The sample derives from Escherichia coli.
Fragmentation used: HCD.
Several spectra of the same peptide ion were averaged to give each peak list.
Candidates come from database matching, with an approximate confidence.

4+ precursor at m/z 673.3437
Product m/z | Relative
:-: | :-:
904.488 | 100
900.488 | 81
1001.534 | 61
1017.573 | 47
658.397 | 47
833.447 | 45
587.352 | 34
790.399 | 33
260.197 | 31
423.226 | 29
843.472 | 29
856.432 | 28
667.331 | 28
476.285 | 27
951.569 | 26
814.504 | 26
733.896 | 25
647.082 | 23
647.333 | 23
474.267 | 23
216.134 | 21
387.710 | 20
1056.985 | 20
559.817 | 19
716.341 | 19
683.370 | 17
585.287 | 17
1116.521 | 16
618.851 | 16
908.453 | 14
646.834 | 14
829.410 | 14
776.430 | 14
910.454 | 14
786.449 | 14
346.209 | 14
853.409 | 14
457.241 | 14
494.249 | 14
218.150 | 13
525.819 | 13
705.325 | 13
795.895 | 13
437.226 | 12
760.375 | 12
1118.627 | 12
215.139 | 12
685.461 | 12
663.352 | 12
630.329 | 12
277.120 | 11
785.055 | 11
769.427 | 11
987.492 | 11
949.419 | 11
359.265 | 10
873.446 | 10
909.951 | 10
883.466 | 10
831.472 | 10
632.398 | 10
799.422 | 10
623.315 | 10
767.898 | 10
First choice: SKLENM(+15.99)FA(+42.05)NMTEGEVHEVNIVLK (0.98)
Intensity explained: 19%
Bond coverage: 12 of 22
Stretches of unproven order: S1-K2, L3-A8, G13-E14, V18-I20, L22-K23
Annotated peaks: 260.197 is y2, 359.265 is y3, 685.461 is y6, 814.504 is y7, 951.569 is y8, 476.285 is y8++, 525.819 is y9++, 618.851 is y11++, 683.370 is y12++, 733.896 is y13++, 799.422 is y14++, 856.432 is y15++, 216.134 is b2